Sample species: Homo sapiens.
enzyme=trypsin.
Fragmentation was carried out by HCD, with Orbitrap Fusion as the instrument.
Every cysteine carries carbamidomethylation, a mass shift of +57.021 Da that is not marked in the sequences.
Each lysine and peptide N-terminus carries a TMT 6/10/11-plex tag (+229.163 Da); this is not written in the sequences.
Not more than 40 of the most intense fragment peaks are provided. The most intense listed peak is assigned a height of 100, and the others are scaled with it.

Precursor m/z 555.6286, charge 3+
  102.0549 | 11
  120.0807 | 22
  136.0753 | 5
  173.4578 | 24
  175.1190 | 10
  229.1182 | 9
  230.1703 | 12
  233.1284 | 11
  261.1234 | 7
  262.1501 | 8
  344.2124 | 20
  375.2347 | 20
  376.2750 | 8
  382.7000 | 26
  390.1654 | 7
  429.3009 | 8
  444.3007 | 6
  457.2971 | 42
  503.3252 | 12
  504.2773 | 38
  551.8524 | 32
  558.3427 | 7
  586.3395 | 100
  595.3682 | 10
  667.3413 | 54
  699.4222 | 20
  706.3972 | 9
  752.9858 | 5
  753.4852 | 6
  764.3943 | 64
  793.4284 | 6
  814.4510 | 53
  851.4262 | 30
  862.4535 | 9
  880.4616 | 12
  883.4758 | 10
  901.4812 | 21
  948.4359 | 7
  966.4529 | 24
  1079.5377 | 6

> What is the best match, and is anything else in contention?
NIEIDSPYEISR
Conf.: 99%

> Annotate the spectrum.
b(3): 586.3395
y(6): 764.3943
y(5): 667.3413
b(5): 814.4510
b(2): 457.2971
y(4): 504.2773
y(7): 851.4262
y(6)++: 382.7000
y(8): 966.4529
b(6): 901.4812
y(3): 375.2347
b(4): 699.4222
b(1): 344.2124
cleaved tag: 230.1703
Imm-E: 102.0549
int. PY-CO: 233.1284
b(6)-H2O: 883.4758
y(1): 175.1190
int. ID: 229.1182
a(2): 429.3009
y(2): 262.1501
int. PY: 261.1234
int. PYE: 390.1654
a(3): 558.3427
y(8)-H2O: 948.4359
y(9): 1079.5377
Imm-Y: 136.0753

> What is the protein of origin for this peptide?
Dolichyl-diphosphooligosaccharide--protein glycosyltransferase subunit 1 (RPN1, P04843), residues 380 to 391.

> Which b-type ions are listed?
b1, b2, b3, b4, b5 and b6.

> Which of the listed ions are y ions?
y1, y2, y3, y4, y5, y6, y7, y8 and y9.

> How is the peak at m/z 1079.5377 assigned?
The signal at m/z 1079.5377 corresponds to y(9), namely the last 9 residues (IDSPYEISR), charge 1+.